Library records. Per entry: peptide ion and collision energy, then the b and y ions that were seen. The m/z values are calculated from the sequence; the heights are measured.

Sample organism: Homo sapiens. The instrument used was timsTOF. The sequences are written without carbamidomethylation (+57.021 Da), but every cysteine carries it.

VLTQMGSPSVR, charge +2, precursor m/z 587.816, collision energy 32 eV
213.160, 52 b2
442.266, 70 b4
458.272, 25 y4
545.304, 47 y5
573.307, 27 b5
602.326, 100 y6
733.366, 66 y7
861.425, 39 y8
901.445, 33 b9
962.472, 29 y9
1075.556, 13 y10

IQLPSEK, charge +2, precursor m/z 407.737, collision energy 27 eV
355.234, 53 b3
363.187, 22 y3
460.240, 100 y4
573.324, 46 y5
701.383, 57 y6

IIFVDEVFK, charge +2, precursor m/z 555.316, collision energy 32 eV
294.181, 21 y2
374.244, 17 b3
393.250, 38 y3
522.292, 22 y4
637.319, 25 y5
736.388, 51 y6
816.450, 17 b7
883.456, 100 y7
996.540, 23 y8

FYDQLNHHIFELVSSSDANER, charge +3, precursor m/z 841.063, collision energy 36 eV
418.204, 23 y3
554.225, 61 b4
604.269, 83 y5
667.309, 38 b5
722.836, 71 b11++
778.333, 59 y7
779.378, 99 b12++
828.912, 33 b13++
865.365, 50 y8
872.428, 11 b14++
918.410, 79 b7
964.433, 45 y9
1048.511, 100 y18++
1055.469, 57 b8
1077.517, 50 y10
1106.025, 59 y19++
1206.560, 58 y11
1466.712, 45 y13

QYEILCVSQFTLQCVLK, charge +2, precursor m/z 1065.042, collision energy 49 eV
359.265, 66 y3
421.172, 64 b3
519.296, 54 y4
534.256, 100 b4
647.340, 75 b5
647.354, 65 y5
760.439, 48 y6
807.371, 91 b6
861.486, 23 y7
906.439, 28 b7
993.471, 35 b8
1008.555, 50 y8
1121.530, 39 b9
1136.613, 38 y9
1223.645, 88 y10
1322.714, 85 y11
1482.730, 93 b12
1482.744, 12 y12

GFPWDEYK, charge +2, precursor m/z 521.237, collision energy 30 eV
310.176, 29 y2
439.219, 25 y3
488.229, 39 b4
554.246, 82 y4
740.325, 100 y5
837.378, 43 y6

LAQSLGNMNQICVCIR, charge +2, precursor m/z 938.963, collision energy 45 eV
448.234, 100 y3
513.303, 61 b5
547.302, 29 y4
570.325, 100 b6
707.333, 36 y5
815.408, 60 b8
929.451, 38 b9
948.475, 82 y7
1057.510, 30 b10
1062.518, 79 y8
1193.559, 21 y9
1307.602, 27 y10
1364.623, 32 y11

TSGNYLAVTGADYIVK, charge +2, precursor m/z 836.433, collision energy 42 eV
189.087, 94 b2
359.265, 55 y3
360.151, 87 b4
523.215, 49 b5
636.299, 49 b6
637.356, 12 y5
707.336, 27 b7
708.393, 56 y6
765.414, 51 y7
866.462, 55 y8
907.452, 19 b9
965.530, 56 y9
1035.510, 83 b11
1036.567, 100 y10
1149.651, 72 y11
1150.537, 71 b12

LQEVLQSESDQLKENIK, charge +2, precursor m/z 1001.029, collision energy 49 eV
371.193, 90 b3
470.261, 70 b4
503.282, 70 y4
583.345, 100 b5
631.377, 90 y5
1014.510, 83 b9
1074.579, 39 y9
1203.622, 48 y10
1290.654, 14 y11